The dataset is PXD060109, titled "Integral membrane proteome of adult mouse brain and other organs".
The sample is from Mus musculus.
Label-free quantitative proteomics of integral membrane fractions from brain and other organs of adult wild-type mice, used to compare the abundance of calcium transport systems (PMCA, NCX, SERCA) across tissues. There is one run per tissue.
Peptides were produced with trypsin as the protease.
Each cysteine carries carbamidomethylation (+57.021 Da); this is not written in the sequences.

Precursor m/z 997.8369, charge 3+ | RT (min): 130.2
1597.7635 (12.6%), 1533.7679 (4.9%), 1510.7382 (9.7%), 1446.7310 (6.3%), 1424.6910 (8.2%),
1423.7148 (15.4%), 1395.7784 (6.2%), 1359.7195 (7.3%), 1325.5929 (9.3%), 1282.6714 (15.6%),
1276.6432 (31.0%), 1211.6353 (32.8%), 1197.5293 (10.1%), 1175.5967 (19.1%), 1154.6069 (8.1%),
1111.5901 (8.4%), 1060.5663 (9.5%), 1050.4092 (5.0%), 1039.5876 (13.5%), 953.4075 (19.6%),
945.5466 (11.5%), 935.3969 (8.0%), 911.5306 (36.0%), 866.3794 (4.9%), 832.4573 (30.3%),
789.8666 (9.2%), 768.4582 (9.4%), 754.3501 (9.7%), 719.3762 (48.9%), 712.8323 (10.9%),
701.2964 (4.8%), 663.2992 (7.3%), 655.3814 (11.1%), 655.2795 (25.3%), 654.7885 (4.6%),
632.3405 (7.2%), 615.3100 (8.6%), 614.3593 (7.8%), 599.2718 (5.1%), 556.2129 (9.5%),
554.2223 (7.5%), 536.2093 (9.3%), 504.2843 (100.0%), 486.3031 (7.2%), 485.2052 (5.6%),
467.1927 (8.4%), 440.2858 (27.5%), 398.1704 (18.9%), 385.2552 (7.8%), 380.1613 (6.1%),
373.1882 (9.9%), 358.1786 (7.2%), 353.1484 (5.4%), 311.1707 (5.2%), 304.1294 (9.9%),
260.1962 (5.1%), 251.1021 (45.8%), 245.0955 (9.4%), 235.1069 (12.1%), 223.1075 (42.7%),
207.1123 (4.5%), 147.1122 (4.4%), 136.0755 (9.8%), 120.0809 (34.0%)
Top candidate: [+27.9949]-FGGEHVPNSPFQVTALAGDQPTVQTPLR - 0.70
Observed mass: 2990.489 Da
What each peak is: 120.0809: imm(F), 311.1707: internal VPN, 373.1882: internal PFQ, 385.2552: y3, 486.3031: y4, 556.2129: b5, 599.2718: b11²⁺, 614.3593: y5, 654.7885: b12-NH3²⁺, 655.2795: b6, 663.2992: b12²⁺, 712.8323: b13²⁺, 754.3501: b14-H2O²⁺, 789.8666: b15-H2O²⁺, 866.3794: b8, 911.5306: y8, 935.3969: b9-H2O, 953.4075: b9, 1039.5876: y9, 1111.5901: y21-H2O²⁺, 1154.6069: y10, 1197.5293: b11, 1211.6353: y11, 1282.6714: y12, 1325.5929: b12